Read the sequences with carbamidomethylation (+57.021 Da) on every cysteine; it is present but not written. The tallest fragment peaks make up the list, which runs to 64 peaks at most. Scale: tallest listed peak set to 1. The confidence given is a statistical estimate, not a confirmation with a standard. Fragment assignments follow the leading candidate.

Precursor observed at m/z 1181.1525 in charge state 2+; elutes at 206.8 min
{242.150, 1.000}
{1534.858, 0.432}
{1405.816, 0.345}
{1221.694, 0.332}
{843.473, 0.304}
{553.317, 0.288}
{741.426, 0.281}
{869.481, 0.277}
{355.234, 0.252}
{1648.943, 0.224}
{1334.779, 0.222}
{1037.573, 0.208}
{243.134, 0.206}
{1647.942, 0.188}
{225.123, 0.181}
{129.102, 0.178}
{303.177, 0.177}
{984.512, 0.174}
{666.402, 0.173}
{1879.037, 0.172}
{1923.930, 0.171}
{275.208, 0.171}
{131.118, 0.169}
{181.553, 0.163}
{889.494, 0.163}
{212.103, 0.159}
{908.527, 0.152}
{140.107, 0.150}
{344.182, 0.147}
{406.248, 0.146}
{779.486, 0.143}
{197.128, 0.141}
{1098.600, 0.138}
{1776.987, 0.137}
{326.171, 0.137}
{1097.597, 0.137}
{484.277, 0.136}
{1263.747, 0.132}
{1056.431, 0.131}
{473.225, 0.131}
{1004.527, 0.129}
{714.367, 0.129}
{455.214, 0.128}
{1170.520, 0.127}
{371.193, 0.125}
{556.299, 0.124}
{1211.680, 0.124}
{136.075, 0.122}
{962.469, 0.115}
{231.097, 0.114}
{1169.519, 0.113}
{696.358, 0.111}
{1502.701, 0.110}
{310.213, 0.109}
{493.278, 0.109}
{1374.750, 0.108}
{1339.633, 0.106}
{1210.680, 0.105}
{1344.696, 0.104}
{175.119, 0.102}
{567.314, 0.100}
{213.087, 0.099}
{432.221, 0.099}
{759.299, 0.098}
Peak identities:
| m/z | ion |
|---|---|
| 275.208 | y2+ |
| 406.248 | y3+ |
| 553.317 | y4+ |
| 666.402 | y5+ |
| 779.486 | y6+ |
| 908.527 | y7+ |
| 1037.573 | y8+ |
| 1221.694 | y9+ |
| 1334.779 | y10+ |
| 1405.816 | y11+ |
| 1534.858 | y12+ |
| 1647.942 | y13+ |
| 1776.987 | y14+ |
| 242.150 | b2+ |
| 355.234 | b3+ |
| 484.277 | b4+ |
| 714.367 | b6+ |
| 129.102 | y1-H2O+ |
| 225.123 | b2-NH3+ |
| 567.314 | b5-H2O+ |
| 696.358 | b6-H2O+ |
| 213.087 | internal ET-H2O |
| 231.097 | internal ET |
| 243.134 | internal LE |
| 326.171 | internal LET-H2O |
| 344.182 | internal LET |
| 371.193 | internal QLE |
| 473.225 | internal LETE |
| 556.299 | internal LK[Propionyl]EE |
| 1648.943 | y13+ M+1 |
Assignment: LQLETEIEALK[Propionyl]EELLFMKK
Match confidence: 90%
Modified residues: propionylation on K11 | Monoisotopic mass: 2360.2913 Da | Bond coverage: 16 of 18 | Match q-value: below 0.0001 | Protein: Keratin, type I cytoskeletal 18 (KRT18, P05783) | Protein positions: 197-215 | Species: Homo sapiens | Stretches of unproven order: L1-Q2

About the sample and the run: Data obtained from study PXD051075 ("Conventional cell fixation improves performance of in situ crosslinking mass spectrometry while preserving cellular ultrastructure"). Organisms in this study: Escherichia coli and Homo sapiens. Enzyme: trypsin. Instrument = Orbitrap Eclipse; fragmentation = HCD.